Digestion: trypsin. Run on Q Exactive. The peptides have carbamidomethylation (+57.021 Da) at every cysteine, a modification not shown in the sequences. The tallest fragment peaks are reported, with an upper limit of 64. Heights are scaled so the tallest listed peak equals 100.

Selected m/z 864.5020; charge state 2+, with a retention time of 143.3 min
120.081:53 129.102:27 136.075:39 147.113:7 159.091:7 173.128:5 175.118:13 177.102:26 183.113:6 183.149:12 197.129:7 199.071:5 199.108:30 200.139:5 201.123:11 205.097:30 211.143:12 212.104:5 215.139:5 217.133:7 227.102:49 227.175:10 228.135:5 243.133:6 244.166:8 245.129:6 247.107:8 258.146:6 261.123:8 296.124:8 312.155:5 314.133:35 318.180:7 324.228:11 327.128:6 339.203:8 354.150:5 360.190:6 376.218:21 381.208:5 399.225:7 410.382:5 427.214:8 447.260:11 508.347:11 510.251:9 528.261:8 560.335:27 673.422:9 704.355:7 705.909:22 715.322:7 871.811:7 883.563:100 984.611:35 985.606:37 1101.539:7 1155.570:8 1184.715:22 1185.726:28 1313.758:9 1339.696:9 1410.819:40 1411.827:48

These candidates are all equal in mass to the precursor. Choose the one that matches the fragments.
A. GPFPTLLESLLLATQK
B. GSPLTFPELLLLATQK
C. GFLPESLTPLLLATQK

The answer is C, GFLPESLTPLLLATQK.

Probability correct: 0.99
Marked peaks: 147.11 y1, 376.22 y3, 447.26 y4, 560.34 y5, 673.42 y6, 883.56 y8, 984.61 y9, 1184.72 y11, 1313.76 y12, 1410.82 y13, 705.91 y13²⁺, 205.10 b2, 318.18 b3, 129.10 y1-H2O, 258.15 y2-NH3, 177.10 a2, 173.13 internal-SL-CO, 183.11 internal-SL-H2O, 183.15 internal-LP-CO, 197.13 internal-LT-H2O, 199.11 internal-TP, 201.12 internal-SL, 211.14 internal-LP, 215.14 internal-LT, 227.10 internal-PE, 227.18 internal-LL, 296.12 internal-PES-H2O, 314.13 internal-PES, 324.23 internal-PLL, 399.23 internal-SLTP, 427.21 internal-LPES, 508.35 internal-PLLLA, 528.26 internal-PESLT, 120.08 F immonium, 985.61 y9 M+1, 1185.73 y11 M+1, 1411.83 y13 M+1